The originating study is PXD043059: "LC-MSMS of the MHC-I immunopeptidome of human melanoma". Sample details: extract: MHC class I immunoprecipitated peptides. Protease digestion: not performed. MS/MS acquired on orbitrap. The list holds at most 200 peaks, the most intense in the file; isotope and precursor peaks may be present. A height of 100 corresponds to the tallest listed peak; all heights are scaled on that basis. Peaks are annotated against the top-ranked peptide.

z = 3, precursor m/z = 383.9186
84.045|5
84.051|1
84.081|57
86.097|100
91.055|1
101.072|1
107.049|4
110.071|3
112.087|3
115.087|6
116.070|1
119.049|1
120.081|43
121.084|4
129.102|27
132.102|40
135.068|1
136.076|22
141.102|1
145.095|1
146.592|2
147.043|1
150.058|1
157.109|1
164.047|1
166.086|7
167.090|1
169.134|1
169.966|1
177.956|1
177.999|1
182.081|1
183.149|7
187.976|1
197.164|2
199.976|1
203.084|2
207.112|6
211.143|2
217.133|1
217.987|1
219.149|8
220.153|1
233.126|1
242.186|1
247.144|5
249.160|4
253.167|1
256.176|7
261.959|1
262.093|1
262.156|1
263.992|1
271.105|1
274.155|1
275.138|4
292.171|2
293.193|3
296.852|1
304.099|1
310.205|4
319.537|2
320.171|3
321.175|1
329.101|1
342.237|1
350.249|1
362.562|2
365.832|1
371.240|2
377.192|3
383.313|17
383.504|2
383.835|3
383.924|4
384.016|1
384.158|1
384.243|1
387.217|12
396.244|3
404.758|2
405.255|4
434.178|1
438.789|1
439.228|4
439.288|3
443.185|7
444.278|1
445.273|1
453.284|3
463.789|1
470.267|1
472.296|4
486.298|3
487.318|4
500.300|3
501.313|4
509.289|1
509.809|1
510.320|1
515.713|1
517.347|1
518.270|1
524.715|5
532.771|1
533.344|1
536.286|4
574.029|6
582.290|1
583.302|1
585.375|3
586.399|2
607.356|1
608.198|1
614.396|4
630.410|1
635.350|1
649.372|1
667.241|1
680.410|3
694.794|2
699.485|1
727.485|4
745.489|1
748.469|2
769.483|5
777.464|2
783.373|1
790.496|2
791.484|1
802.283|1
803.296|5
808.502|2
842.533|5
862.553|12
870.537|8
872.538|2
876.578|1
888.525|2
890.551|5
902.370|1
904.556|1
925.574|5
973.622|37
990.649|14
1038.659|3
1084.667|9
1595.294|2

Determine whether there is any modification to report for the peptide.
Modifications to report: none.

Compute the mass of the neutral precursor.
The m/z less the proton mass (1.00728), all multiplied by 3, is 1148.734 Da.

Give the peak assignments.
mz,ion
132.102,y1
342.237,y3
745.489,y6
292.171,b2
405.255,b3
533.344,b4
808.502,b6
404.758,b6^2
453.284,b7^2
274.155,b2-H2O
275.138,b2-NH3
790.496,b6-H2O
791.484,b6-NH3
396.244,b6-NH3^2
888.525,b7-NH3
444.278,b7-H2O^2
501.313,b8-NH3^2
517.347,internal IKKF
84.081,K-NH3 immonium
86.097,L/I immonium
120.081,F immonium
136.076,Y immonium
121.084,F immonium+i

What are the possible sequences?
KYIKKFPLL
Reliability: 0.99

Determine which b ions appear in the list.
b2, b3, b4, b6 and b7.

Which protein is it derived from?
E3 ubiquitin-protein ligase E3D (UBE3D, Q7Z6J8), residues 300 to 308.

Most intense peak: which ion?
m/z 86.097 represents L/I immonium, namely the immonium ion of leucine or isoleucine.

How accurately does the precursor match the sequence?
A theoretical m/z of 383.9180 puts the error at +1.6 ppm.